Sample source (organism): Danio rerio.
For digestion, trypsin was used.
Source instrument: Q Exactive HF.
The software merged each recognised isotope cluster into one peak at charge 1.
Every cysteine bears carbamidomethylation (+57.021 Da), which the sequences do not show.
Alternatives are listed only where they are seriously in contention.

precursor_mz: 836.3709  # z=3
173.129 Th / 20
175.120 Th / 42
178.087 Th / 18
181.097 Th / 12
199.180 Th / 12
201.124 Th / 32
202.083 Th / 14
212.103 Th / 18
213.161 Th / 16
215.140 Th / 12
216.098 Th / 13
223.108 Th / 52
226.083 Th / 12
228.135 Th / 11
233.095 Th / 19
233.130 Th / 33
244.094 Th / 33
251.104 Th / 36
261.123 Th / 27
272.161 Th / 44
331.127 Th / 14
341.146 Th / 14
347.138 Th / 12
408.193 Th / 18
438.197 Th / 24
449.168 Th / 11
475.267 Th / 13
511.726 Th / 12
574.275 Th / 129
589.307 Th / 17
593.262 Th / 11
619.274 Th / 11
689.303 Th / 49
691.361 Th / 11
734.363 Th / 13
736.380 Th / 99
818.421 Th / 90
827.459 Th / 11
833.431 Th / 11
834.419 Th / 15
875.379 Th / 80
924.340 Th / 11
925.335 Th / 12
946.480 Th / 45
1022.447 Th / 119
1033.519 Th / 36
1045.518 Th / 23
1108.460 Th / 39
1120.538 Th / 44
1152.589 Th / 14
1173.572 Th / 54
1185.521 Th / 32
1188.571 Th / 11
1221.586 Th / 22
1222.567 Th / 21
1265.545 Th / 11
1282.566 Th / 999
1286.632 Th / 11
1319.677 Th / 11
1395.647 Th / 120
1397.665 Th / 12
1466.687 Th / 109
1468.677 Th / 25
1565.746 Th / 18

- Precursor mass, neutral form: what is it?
  2506.091 Da, from (m/z − 1.00728) × 3.

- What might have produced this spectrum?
  - YSNEDTMTVALPYFWDHFDR (confident, 99%)

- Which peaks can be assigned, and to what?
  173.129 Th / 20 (int(TV-CO))
175.120 Th / 42 (y1)
178.087 Th / 18 (unassigned)
181.097 Th / 12 (unassigned)
199.180 Th / 12 (unassigned)
201.124 Th / 32 (int(TV))
202.083 Th / 14 (int(SN))
212.103 Th / 18 (unassigned)
213.161 Th / 16 (unassigned)
215.140 Th / 12 (unassigned)
216.098 Th / 13 (int(NE-CO))
223.108 Th / 52 (a2)
226.083 Th / 12 (int(NE-H2O))
228.135 Th / 11 (unassigned)
233.095 Th / 19 (b2-H2O)
233.130 Th / 33 (int(PY-CO))
244.094 Th / 33 (int(NE))
251.104 Th / 36 (b2)
261.123 Th / 27 (int(PY))
272.161 Th / 44 (int(TVA))
331.127 Th / 14 (int(SNE))
341.146 Th / 14 (unassigned)
347.138 Th / 12 (b3-H2O)
408.193 Th / 18 (int(PYF))
438.197 Th / 24 (y6^2+)
449.168 Th / 11 (int(DTMT))
475.267 Th / 13 (unassigned)
511.726 Th / 12 (y7^2+)
574.275 Th / 129 (y4)
589.307 Th / 17 (unassigned)
593.262 Th / 11 (y8^2+)
619.274 Th / 11 (unassigned)
689.303 Th / 49 (y5)
691.361 Th / 11 (unassigned)
734.363 Th / 13 (unassigned)
736.380 Th / 99 (unassigned)
818.421 Th / 90 (unassigned)
827.459 Th / 11 (unassigned)
833.431 Th / 11 (unassigned)
834.419 Th / 15 (unassigned)
875.379 Th / 80 (y6)
924.340 Th / 11 (b8-H2O)
925.335 Th / 12 (b8-NH3)
946.480 Th / 45 (unassigned)
1022.447 Th / 119 (y7)
1033.519 Th / 36 (unassigned)
1045.518 Th / 23 (unassigned)
1108.460 Th / 39 (unassigned)
1120.538 Th / 44 (unassigned)
1152.589 Th / 14 (unassigned)
1173.572 Th / 54 (unassigned)
1185.521 Th / 32 (y8)
1188.571 Th / 11 (unassigned)
1221.586 Th / 22 (unassigned)
1222.567 Th / 21 (unassigned)
1265.545 Th / 11 (y9-NH3)
1282.566 Th / 999 (y9)
1286.632 Th / 11 (unassigned)
1319.677 Th / 11 (unassigned)
1395.647 Th / 120 (y10)
1397.665 Th / 12 (unassigned)
1466.687 Th / 109 (y11)
1468.677 Th / 25 (unassigned)
1565.746 Th / 18 (y12)